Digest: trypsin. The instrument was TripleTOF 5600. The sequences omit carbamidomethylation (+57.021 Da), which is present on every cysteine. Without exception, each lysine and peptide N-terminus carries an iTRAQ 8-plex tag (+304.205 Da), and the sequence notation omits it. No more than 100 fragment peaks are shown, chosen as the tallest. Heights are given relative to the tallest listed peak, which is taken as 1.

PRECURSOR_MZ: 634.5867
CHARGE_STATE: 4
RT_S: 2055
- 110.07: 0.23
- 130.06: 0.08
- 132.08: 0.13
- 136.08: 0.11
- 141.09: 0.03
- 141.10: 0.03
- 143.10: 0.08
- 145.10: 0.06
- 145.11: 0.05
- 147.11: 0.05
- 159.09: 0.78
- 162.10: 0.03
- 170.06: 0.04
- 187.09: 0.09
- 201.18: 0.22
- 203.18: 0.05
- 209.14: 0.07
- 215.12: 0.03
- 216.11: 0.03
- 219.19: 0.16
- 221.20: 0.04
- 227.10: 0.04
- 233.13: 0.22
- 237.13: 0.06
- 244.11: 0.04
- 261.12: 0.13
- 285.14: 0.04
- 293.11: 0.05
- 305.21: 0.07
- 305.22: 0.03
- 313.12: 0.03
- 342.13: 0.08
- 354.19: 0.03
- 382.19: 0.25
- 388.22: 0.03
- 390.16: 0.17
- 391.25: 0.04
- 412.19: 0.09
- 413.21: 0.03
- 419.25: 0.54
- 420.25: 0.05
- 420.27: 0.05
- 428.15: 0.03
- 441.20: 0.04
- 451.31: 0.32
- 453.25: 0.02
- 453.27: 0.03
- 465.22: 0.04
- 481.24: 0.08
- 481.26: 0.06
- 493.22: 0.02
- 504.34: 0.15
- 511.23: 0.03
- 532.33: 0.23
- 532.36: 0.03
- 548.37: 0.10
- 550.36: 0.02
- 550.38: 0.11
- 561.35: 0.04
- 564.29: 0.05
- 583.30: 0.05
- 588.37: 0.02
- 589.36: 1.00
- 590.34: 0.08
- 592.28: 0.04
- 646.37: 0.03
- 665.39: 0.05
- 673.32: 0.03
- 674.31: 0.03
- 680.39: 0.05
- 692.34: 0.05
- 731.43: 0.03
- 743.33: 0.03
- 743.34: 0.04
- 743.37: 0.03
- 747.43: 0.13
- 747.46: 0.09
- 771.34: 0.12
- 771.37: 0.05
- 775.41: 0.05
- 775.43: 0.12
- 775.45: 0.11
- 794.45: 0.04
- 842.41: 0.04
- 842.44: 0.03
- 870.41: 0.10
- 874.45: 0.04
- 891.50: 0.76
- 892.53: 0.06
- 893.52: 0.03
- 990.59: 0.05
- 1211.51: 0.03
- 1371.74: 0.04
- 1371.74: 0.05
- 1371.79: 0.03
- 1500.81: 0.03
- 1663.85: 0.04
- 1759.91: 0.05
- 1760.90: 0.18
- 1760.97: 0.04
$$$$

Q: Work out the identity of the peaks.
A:
| m/z | ion |
|---|---|
| 451.31 | y1+ +K |
| 550.38 | y2+ +V |
| 665.39 | y3+ +D |
| 794.45 | y4+ +E |
| 891.50 | y5+ +P |
| 990.59 | y6+ +V |
| 1371.74 | y9+ +PFH |
| 1500.81 | y10+ +E |
| 1663.85 | y11+ +Y |
| 1760.90 | y12+ +P |
| 419.25 | b1+ +N |
| 532.33 | b2+ +L |
| 589.36 | b3+ +G |
| 775.43 | b4+ +W |
| 391.25 | a1+ |
| 504.34 | a2+ |
| 561.35 | a3+ |
| 747.43 | a4+ |
| 216.11 | internal GW-CO |
| 244.11 | internal GW |
| 261.12 | internal PY |
| 293.11 | internal YE |
| 342.13 | internal PED |
| 390.16 | internal PYE |
| 511.23 | internal EPFH |
| 771.34 | internal PYEPFH |
| 110.07 | imm(H) |
| 136.08 | imm(Y) |
| 159.09 | imm(W) |
| 305.21 | intact tag |

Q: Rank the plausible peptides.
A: NLGWPYEPFHVPEDVK (prob. 99%)

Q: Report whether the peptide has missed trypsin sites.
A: Zero.

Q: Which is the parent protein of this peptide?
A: transketolase (Ahy_B09g099515, A0A444XUY6), residues 375 to 390; the same sequence is also encoded elsewhere (other genes: 1).

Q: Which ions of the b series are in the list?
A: b1, b2, b3 and b4.